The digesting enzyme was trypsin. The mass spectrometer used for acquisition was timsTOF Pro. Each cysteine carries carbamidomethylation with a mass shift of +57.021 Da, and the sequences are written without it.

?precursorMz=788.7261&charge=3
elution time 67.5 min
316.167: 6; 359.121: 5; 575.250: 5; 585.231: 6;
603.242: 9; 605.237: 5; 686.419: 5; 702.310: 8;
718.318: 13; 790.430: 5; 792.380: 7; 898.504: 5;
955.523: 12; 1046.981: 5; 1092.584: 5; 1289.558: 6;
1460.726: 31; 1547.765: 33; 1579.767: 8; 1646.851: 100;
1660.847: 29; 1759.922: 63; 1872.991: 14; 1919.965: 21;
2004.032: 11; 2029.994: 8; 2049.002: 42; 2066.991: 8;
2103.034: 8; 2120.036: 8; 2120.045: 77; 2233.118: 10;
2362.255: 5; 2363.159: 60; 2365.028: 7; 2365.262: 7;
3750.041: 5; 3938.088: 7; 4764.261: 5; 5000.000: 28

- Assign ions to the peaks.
  686.419 y6+ | 898.504 y8+ +PD | 955.523 y9+ +G | 1092.584 y10+ +H | 1646.851 y15+ | 1759.922 y16+ +L | 1919.965 y17+ +C | 2049.002 y18+ +E | 2120.045 y19+ +A | 2233.118 y20+ +I | 316.167 b3+ +MIA | 605.237 b5+ +EC | 718.318 b6+ +L | 2103.034 y19-NH3+

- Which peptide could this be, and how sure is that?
  MIAECLPTENIHGPDEGILVR
Posterior probability: 0.99
Competing matches: -

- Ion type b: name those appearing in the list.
  b3, b5 and b6.

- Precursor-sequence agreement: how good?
  theoretical_mz=788.7277; error=-2.1 ppm.

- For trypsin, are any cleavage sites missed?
  There are none.

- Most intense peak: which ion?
  The ion at m/z 1646.851 is y15+, corresponding to the last 15 residues (PTENIHGPDEGILVR), charge 1+.